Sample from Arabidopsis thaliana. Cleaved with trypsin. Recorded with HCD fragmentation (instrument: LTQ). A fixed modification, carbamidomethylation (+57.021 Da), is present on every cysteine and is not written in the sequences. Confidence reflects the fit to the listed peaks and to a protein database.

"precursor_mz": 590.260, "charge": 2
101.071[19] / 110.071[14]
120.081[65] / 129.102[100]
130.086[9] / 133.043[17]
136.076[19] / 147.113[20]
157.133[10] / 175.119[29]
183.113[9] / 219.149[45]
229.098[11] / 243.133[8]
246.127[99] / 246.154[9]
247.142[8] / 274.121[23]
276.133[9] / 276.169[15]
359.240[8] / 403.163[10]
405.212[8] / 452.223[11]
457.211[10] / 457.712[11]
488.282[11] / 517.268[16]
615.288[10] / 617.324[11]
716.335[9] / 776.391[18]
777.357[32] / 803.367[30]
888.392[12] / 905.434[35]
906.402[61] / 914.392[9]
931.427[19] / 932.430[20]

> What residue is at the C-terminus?
Arginine (R)

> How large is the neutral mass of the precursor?
From (m/z − 1.00728) × 2 we get 1178.505 Da.

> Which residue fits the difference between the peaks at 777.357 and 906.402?
The residue mass of glutamate (E) is 129.043, which matches the gap of 129.045.

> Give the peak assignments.
a2 (246.127) | y7 (906.402) | y6 (777.357) | y1 (175.119) | b2 (274.121) | a1 (133.043) | y7-18 (888.392) | y5 (617.324) | y4 (488.282) | b3 (403.163) | y2 (246.154) | y3 (359.240)

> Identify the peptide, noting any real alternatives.
CLECEELAR
Chance of being right: 0.99